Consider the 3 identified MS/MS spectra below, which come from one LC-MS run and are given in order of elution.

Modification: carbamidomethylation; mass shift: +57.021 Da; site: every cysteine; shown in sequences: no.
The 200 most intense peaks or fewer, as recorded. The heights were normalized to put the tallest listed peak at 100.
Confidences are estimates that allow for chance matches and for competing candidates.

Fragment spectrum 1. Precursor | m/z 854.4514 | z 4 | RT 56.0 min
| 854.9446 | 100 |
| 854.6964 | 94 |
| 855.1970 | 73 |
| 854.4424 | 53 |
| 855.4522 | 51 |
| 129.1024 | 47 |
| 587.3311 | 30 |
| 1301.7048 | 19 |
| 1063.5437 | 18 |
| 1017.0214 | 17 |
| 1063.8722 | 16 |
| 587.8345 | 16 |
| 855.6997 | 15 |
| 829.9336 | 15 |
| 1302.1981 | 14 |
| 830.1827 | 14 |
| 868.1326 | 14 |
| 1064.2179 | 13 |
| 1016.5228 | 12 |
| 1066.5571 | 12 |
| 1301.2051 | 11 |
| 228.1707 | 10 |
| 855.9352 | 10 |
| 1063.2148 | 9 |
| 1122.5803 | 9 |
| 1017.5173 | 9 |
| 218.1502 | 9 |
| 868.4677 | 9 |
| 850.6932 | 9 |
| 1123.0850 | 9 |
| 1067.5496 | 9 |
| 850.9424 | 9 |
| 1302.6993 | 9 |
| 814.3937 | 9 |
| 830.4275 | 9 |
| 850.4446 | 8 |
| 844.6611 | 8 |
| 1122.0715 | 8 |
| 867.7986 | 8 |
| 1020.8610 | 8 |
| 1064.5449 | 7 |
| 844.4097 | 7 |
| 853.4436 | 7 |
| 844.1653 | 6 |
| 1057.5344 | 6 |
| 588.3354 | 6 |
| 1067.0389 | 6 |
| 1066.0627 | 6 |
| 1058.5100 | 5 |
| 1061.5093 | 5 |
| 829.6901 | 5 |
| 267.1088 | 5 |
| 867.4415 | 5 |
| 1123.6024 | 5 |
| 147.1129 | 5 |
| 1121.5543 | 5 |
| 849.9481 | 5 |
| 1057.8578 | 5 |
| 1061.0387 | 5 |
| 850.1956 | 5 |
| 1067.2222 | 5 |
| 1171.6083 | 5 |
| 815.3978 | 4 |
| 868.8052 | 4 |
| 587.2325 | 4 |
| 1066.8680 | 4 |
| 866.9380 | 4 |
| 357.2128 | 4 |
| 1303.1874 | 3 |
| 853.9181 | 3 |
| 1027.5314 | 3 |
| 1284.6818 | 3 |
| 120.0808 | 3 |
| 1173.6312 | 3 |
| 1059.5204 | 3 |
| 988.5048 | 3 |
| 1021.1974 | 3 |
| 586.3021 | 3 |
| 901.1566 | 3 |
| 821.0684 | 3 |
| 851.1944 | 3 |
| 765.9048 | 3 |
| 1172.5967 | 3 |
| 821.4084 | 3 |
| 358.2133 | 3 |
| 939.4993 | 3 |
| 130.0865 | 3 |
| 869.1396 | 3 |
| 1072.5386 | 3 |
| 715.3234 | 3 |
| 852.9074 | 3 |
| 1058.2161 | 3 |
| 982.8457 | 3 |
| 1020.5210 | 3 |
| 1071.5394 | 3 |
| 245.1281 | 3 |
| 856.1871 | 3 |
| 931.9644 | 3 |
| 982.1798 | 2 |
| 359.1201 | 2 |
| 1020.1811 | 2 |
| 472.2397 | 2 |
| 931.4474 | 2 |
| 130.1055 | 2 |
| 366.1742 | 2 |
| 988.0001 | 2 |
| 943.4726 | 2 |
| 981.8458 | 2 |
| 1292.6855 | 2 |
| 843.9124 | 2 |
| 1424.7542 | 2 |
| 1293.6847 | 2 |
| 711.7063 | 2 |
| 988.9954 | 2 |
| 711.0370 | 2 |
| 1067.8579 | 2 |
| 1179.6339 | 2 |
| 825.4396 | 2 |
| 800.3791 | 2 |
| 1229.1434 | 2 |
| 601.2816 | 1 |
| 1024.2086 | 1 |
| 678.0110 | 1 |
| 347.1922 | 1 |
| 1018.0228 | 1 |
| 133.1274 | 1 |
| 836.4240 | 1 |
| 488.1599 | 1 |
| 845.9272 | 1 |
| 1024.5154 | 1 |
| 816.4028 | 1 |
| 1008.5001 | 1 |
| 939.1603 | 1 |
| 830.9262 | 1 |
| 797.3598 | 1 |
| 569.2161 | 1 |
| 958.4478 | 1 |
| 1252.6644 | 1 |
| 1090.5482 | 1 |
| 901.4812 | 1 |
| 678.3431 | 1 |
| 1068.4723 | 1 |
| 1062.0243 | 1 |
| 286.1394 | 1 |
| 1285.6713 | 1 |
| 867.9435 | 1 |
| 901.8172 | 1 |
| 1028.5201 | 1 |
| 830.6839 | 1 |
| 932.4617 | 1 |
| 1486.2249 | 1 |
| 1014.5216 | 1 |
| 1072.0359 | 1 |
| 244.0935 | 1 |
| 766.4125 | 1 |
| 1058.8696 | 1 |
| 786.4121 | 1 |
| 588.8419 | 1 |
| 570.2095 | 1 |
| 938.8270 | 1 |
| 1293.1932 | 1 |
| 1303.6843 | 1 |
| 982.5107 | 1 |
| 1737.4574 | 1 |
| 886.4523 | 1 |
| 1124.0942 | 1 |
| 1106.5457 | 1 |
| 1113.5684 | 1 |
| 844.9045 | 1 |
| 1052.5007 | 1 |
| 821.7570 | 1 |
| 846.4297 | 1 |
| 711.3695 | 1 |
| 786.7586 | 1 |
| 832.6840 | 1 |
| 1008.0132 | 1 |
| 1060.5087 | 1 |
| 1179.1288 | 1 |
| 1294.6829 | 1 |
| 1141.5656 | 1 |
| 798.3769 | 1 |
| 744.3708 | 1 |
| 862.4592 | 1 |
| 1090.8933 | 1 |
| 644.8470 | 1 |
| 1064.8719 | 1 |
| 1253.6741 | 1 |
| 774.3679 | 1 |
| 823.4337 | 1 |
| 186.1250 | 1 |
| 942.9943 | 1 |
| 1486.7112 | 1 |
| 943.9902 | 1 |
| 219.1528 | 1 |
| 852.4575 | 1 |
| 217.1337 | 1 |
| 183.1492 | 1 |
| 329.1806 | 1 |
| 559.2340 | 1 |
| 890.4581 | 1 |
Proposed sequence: VKEDENVPFLLVGNKSDLEDKRQVSVEEAK (99%)
Peak annotations:
120.0808 → F immonium
129.1024 → y1-H2O
130.0865 → y1-NH3
130.1055 → y1-H2O isotope
147.1129 → y1
217.1337 → internal-PF-CO
218.1502 → y2
219.1528 → y2 isotope
228.1707 → b2
244.0935 → internal-EN
245.1281 → internal-PF
329.1806 → y3-H2O
347.1922 → y3
357.2128 → b3
358.2133 → internal-PFL
359.1201 → internal-DEN
472.2397 → b4
488.1599 → internal-EDEN
586.3021 → b10++
587.3311 → y10++
587.8345 → y10++ isotope
588.3354 → y10++ 2nd isotope
588.8419 → y10++ 3rd isotope
601.2816 → b5
644.8470 → y11++
678.0110 → y18+++
678.3431 → y18+++ isotope
711.0370 → y19+++
711.3695 → y19+++ isotope
711.7063 → y19+++ 2nd isotope
715.3234 → b6
744.3708 → y7-NH3
765.9048 → y13++
766.4125 → y13++ isotope
797.3598 → b7-NH3
814.3937 → b7
815.3978 → b7 isotope
816.4028 → b7 2nd isotope
823.4337 → y14++
849.9481 → prec-H2O++++
850.1956 → prec-NH3++++
850.4446 → prec-NH3++++ isotope
850.6932 → prec-NH3++++ 2nd isotope
850.9424 → prec-NH3++++ 3rd isotope
854.4424 → prec++++
854.6964 → prec++++ isotope
854.9446 → prec++++ 2nd isotope
855.1970 → prec++++ 3rd isotope
866.9380 → y15++
867.4415 → y15++ isotope
867.7986 → y23+++
867.9435 → y15++ 2nd isotope
868.1326 → y23+++ isotope
868.4677 → y23+++ 2nd isotope
868.8052 → y23+++ 3rd isotope
938.8270 → y25+++
939.1603 → y25+++ isotope
939.4993 → y25+++ 2nd isotope
942.9943 → b17++
981.8458 → y26+++
982.1798 → y26+++ isotope
982.5107 → y26+++ 2nd isotope
982.8457 → y26+++ 3rd isotope
988.0001 → y17++
988.5048 → y17++ isotope
1008.0132 → y18-NH3++
1016.5228 → y18++
1017.0214 → y18++ isotope
1017.5173 → y18++ 2nd isotope
1018.0228 → y18++ 3rd isotope
1020.1811 → y27+++
1020.5210 → y27+++ isotope
1020.8610 → y27+++ 2nd isotope
1021.1974 → y27+++ 3rd isotope
1028.5201 → y9-NH3
1057.5344 → y19-NH3++
1058.5100 → b9
1059.5204 → b9 isotope
1063.2148 → y28+++
1063.5437 → y28+++ isotope
1063.8722 → y28+++ 2nd isotope
1066.0627 → y19++
1066.5571 → b28+++
1121.5543 → b20++
1171.6083 → b10
1179.1288 → y21++
1179.6339 → y21++ isotope
1252.6644 → y22++
1284.6818 → b11
1292.6855 → y23-NH3++
1293.1932 → y23-NH3++ isotope
1293.6847 → y23-NH3++ 2nd isotope
1301.2051 → y23++
1301.7048 → y23++ isotope
1302.1981 → y23++ 2nd isotope
1302.6993 → y23++ 3rd isotope

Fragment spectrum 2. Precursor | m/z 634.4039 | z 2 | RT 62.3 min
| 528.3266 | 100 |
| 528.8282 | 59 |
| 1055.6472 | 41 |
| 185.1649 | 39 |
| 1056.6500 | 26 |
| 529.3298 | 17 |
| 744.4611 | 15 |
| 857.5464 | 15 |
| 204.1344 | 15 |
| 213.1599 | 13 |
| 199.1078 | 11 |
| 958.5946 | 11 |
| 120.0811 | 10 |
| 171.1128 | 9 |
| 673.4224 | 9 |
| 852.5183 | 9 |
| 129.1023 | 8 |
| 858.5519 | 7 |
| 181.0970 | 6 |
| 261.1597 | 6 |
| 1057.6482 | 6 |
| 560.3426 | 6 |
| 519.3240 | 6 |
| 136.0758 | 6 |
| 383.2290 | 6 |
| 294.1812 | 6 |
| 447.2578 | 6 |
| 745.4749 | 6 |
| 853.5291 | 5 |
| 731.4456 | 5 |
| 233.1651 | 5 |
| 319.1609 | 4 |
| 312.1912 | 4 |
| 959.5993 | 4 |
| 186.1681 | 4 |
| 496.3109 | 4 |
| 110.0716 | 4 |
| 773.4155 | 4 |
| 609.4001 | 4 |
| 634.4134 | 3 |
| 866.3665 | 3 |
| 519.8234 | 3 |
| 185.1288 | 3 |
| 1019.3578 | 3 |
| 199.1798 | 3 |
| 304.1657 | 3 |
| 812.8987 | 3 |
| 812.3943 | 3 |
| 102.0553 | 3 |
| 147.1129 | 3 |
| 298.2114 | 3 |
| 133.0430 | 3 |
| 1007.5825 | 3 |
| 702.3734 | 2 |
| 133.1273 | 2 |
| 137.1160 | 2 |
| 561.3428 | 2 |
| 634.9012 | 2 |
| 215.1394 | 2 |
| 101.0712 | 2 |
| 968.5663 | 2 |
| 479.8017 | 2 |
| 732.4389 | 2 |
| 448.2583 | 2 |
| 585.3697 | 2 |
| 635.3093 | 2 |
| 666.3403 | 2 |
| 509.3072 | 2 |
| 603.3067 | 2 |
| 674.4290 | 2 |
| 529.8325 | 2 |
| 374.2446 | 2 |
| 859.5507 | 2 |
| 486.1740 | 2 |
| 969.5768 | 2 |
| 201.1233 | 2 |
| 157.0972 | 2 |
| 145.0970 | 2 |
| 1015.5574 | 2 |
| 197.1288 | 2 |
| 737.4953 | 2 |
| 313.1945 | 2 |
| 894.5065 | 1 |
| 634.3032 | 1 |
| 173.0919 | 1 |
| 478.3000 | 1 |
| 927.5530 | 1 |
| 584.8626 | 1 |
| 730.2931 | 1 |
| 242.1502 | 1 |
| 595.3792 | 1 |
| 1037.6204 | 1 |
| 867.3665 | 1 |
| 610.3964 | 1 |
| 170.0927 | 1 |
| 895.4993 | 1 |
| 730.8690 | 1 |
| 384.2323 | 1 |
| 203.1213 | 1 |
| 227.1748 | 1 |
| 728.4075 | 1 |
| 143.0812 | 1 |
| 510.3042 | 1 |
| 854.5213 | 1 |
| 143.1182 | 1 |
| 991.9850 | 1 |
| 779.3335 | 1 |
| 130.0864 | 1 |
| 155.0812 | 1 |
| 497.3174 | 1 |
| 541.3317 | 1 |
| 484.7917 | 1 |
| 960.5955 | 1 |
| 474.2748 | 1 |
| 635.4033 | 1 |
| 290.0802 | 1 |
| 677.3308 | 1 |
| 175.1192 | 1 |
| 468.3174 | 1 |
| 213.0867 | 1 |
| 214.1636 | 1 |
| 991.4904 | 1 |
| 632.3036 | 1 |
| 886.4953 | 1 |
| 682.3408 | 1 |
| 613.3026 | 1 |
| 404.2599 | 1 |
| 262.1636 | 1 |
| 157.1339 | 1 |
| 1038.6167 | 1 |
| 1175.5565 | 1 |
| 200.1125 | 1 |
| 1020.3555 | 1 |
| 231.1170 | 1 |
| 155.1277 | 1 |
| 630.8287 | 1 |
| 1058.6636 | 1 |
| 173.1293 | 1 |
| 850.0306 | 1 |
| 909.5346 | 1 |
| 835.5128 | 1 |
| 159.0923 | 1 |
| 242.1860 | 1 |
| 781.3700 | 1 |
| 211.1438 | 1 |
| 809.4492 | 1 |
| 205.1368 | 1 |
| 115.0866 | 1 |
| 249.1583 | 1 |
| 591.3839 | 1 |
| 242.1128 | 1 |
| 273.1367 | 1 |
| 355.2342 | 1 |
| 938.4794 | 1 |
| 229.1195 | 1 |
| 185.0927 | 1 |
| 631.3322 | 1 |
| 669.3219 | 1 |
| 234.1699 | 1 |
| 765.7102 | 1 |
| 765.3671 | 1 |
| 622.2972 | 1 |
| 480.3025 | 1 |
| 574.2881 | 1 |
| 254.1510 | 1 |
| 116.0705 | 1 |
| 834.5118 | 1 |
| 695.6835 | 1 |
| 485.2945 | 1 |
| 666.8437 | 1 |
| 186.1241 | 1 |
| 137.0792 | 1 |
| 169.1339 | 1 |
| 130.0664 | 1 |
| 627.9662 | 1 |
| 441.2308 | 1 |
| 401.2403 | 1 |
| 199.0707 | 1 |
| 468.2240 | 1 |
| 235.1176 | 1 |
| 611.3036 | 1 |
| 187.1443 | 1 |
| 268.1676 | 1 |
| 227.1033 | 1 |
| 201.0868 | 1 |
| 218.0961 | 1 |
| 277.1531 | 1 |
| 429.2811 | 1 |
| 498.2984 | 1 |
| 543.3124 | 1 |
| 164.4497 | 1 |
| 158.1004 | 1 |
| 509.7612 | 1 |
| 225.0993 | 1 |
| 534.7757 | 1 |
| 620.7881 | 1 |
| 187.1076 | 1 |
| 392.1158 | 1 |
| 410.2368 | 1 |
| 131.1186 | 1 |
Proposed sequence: VIPTLALLKDGK (99%)
Peak annotations:
129.1023 → y1-H2O
130.0864 → y1-NH3
147.1129 → y1
157.1339 → internal-LA-CO
171.1128 → internal-PT-CO
181.0970 → internal-PT-H2O
185.1288 → internal-LA
185.1649 → a2
186.1241 → y2-H2O
186.1681 → a2 isotope
187.1076 → y2-NH3
187.1443 → internal-TL-CO
197.1288 → internal-TL-H2O
199.1078 → internal-PT
199.1798 → internal-LL-CO
200.1125 → internal-PT isotope
204.1344 → y2
205.1368 → y2 isotope
211.1438 → internal-IP
213.1599 → b2
214.1636 → b2 isotope
215.1394 → internal-TL
227.1748 → internal-LL
242.1860 → internal-LK
294.1812 → internal-IPT-H2O
298.2114 → internal-LAL
312.1912 → internal-IPT
313.1945 → internal-IPT isotope
319.1609 → y3
383.2290 → internal-PTLA
384.2323 → internal-PTLA isotope
429.2811 → y8++
447.2578 → y4
448.2583 → y4 isotope
479.8017 → y9++
480.3025 → y9++ isotope
496.3109 → internal-PTLAL
497.3174 → internal-PTLAL isotope
519.3240 → y10-H2O++
519.8234 → y10-H2O++ isotope
528.3266 → y10++
528.8282 → y10++ isotope
529.3298 → y10++ 2nd isotope
529.8325 → y10++ 3rd isotope
543.3124 → y5-NH3
560.3426 → y5
561.3428 → y5 isotope
595.3792 → b6
609.4001 → internal-PTLALL
673.4224 → y6
674.4290 → y6 isotope
744.4611 → y7
857.5464 → y8
858.5519 → y8 isotope
859.5507 → y8 2nd isotope
958.5946 → y9
959.5993 → y9 isotope
960.5955 → y9 2nd isotope
1055.6472 → y10
1056.6500 → y10 isotope
1057.6482 → y10 2nd isotope

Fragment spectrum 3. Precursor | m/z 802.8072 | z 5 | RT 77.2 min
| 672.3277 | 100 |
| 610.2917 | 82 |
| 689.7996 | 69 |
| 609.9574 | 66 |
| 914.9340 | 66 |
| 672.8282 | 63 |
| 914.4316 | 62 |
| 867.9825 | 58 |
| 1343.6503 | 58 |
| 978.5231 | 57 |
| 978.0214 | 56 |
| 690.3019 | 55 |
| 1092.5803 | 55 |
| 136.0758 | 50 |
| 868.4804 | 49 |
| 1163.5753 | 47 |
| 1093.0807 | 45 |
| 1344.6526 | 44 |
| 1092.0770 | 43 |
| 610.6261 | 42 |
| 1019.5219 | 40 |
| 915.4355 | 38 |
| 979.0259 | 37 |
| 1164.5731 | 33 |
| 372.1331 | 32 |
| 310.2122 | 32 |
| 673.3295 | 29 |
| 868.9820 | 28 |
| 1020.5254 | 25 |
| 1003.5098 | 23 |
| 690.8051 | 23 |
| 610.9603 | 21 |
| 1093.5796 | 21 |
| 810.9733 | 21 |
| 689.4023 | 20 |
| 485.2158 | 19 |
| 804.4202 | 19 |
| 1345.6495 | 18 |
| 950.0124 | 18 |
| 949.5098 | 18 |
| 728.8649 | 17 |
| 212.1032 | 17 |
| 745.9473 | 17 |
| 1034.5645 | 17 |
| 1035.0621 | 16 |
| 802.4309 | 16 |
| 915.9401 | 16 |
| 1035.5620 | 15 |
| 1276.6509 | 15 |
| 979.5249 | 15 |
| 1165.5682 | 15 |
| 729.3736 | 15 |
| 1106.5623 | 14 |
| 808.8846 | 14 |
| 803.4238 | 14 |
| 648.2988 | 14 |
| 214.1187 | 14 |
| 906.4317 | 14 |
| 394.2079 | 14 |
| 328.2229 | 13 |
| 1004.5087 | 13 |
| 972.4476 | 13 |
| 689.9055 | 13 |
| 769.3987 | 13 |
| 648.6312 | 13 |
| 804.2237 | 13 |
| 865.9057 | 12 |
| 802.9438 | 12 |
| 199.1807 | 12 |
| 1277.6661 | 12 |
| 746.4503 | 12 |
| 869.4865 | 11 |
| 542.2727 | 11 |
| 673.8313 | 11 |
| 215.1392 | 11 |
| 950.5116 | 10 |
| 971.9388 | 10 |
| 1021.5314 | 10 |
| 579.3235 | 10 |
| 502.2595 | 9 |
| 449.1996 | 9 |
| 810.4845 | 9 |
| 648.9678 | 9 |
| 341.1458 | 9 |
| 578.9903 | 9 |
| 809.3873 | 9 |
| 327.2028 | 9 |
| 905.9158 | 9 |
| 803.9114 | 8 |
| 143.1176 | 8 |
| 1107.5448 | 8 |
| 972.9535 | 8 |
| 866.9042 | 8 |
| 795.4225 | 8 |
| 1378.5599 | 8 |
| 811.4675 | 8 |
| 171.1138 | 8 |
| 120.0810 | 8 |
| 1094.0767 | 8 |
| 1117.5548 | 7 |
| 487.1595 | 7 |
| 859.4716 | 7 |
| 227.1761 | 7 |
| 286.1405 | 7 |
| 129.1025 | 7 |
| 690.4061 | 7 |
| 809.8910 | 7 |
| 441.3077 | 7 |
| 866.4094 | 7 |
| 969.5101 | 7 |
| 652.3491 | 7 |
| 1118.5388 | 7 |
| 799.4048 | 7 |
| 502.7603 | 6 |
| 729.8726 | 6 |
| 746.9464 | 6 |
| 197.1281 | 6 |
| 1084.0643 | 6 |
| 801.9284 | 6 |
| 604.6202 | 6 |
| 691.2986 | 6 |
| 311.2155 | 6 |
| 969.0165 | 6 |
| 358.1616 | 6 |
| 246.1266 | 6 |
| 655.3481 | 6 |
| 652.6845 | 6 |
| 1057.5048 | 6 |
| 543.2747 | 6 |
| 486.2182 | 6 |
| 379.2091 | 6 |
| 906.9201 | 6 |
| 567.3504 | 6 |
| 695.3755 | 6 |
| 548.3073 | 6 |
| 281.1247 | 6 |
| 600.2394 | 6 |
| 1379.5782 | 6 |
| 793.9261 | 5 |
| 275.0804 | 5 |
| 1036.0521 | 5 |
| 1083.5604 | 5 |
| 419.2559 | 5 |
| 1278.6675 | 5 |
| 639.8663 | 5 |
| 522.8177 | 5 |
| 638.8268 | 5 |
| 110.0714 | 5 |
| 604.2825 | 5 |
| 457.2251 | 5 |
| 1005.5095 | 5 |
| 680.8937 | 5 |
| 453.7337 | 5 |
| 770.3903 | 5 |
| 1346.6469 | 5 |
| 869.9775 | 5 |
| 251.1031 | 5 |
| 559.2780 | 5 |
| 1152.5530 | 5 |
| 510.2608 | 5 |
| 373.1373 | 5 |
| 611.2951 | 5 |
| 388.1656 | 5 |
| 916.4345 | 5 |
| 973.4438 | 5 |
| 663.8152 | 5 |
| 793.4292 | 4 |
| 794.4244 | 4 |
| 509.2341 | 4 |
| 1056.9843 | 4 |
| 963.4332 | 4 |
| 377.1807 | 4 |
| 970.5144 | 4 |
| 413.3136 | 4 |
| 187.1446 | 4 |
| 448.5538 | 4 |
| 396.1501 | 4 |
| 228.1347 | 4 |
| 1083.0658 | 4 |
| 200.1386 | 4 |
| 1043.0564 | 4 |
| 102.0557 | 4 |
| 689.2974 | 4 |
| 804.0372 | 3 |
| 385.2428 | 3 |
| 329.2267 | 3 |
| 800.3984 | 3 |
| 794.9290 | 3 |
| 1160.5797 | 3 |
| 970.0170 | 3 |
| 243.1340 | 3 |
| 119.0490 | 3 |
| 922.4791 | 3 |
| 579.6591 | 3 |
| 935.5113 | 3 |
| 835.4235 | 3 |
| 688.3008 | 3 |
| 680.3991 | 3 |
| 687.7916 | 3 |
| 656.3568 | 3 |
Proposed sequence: VNLKKPQHVFSVLEDYGLDPNCIPENPHNIYFGR (99%)
Peak annotations:
102.0557 → E immonium
110.0714 → H immonium
120.0810 → F immonium
136.0758 → Y immonium
143.1176 → internal-GL-CO
171.1138 → internal-GL
200.1386 → internal-NL-CO
212.1032 → internal-PN
214.1187 → b2
215.1392 → internal-LE-CO
228.1347 → internal-NL
243.1340 → internal-LE
275.0804 → internal-NC
286.1405 → internal-GLD
327.2028 → b3
341.1458 → internal-PEN
358.1616 → internal-LED
372.1331 → internal-PNC
373.1373 → internal-PNC isotope
379.2091 → y3
388.1656 → internal-NCI
448.5538 → y11+++
449.1996 → internal-DYGL
453.7337 → y7++
457.2251 → internal-VLED
485.2158 → internal-PNCI
486.2182 → internal-PNCI isotope
487.1595 → internal-DPNC
502.2595 → y8++
502.7603 → y8++ isotope
522.8177 → b9++
542.2727 → y4
543.2747 → y4 isotope
559.2780 → y9++
578.9903 → b15+++
579.3235 → b15+++ isotope
579.6591 → b15+++ 2nd isotope
609.9574 → y15+++
610.2917 → y15+++ isotope
610.6261 → y15+++ 2nd isotope
610.9603 → y15+++ 3rd isotope
639.8663 → b11++
648.2988 → y16+++
648.6312 → y16+++ isotope
648.9678 → y16+++ 2nd isotope
652.3491 → b17+++
652.6845 → b17+++ isotope
655.3481 → y5
656.3568 → y5 isotope
663.8152 → y11-NH3++
672.3277 → y11++
672.8282 → y11++ isotope
673.3295 → y11++ 2nd isotope
673.8313 → y11++ 3rd isotope
680.3991 → b12-H2O++
680.8937 → b12-NH3++
689.2974 → internal-PENPHN
689.4023 → b12++
689.9055 → b12++ isotope
690.4061 → b12++ 2nd isotope
728.8649 → y12++
745.9473 → b13++
746.4503 → b13++ isotope
746.9464 → b13++ 2nd isotope
769.3987 → y6
799.4048 → prec-NH3^5
808.8846 → y13++
809.3873 → y13++ isotope
809.8910 → y13++ 2nd isotope
859.4716 → b15-NH3++
865.9057 → y14++
866.4094 → y14++ isotope
866.9042 → y14++ 2nd isotope
867.9825 → b15++
868.4804 → b15++ isotope
868.9820 → b15++ 2nd isotope
869.4865 → b15++ 3rd isotope
905.9158 → y15-NH3++
914.4316 → y15++
914.9340 → y15++ isotope
915.4355 → y15++ 2nd isotope
915.9401 → y15++ 3rd isotope
949.5098 → b16++
950.0124 → b16++ isotope
950.5116 → b16++ 2nd isotope
963.4332 → y16-NH3++
969.0165 → b17-H2O++
969.5101 → b17-H2O++ isotope
970.0170 → b17-H2O++ 2nd isotope
970.5144 → b17-H2O++ 3rd isotope
971.9388 → y16++
972.4476 → y16++ isotope
972.9535 → y16++ 2nd isotope
978.0214 → b17++
978.5231 → b17++ isotope
979.0259 → b17++ 2nd isotope
979.5249 → b17++ 3rd isotope
1003.5098 → y8
1004.5087 → y8 isotope
1005.5095 → y8 2nd isotope
1034.5645 → b18++
1035.0621 → b18++ isotope
1035.5620 → b18++ 2nd isotope
1083.0658 → b19-H2O++
1083.5604 → b19-H2O++ isotope
1084.0643 → b19-H2O++ 2nd isotope
1092.0770 → b19++
1092.5803 → b19++ isotope
1093.0807 → b19++ 2nd isotope
1093.5796 → b19++ 3rd isotope
1117.5548 → y9
1343.6503 → y11
1344.6526 → y11 isotope
1345.6495 → y11 2nd isotope
1346.6469 → y11 3rd isotope

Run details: Sample from Homo sapiens. Experimental condition: extract: whole proteome; method: triplex SILAC (light/medium/heavy), basic reversed-phase fractionation, Q Exactive; silac mix: light DMSO, medium lenalidomide 1 uM, heavy lenalidomide 10 uM; fraction: 03. Proteins were proteolysed with trypsin. Fragmentation: HCD.